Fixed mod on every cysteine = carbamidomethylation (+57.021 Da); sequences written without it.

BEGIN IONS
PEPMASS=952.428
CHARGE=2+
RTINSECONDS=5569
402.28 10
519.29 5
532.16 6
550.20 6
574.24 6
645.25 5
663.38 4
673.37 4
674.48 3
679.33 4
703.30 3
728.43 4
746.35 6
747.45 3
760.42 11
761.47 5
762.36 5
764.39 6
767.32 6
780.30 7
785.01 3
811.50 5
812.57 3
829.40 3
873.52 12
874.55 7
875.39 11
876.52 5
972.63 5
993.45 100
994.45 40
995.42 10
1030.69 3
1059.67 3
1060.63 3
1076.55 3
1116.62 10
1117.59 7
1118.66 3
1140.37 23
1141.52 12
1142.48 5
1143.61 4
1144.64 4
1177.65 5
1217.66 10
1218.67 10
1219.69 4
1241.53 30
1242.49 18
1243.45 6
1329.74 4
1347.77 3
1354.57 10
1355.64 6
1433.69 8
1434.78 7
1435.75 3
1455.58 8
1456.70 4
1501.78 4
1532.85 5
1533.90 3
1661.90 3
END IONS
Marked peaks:
y4+	519.29
y6+ +TM[Oxidation]	767.32
y8+ +PE	993.45
y9+ +M[Oxidation]	1140.37
y10+ +T	1241.53
y11+ +L	1354.57
y12++ +T	728.43
y13++ +I	785.01
b5+	550.20
b6+ +L	663.38
b7+ +T	764.39
b5-H2O+	532.16
b6-H2O+	645.25
b7-H2O+	746.35
b7-H2O+ isotope	747.45
y8+ isotope	994.45
y9+ isotope	1141.52
y10+ isotope	1242.49
y11+ isotope	1355.64
Likeliest peptide: GYDITLTM[Oxidation]PETM[Oxidation]SQER
Conf.: 99%
Other candidates: none found
Modifications: oxidation on M8 and oxidation on M12
Chemical formula: C78H126N20O31S2
Bonds covered: 8 of 15
From protein: cysteine synthase (B9G79_10430, A0A1Z3N940)
Order not fixed by the main ion series: G1-D3, P9-E10, T11-M12, S13-R16

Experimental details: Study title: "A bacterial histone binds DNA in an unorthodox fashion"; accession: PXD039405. The proteins had been digested by trypsin. Dissociation method: CID. Fragments were measured at unit resolution, so match them within 0.5 m/z.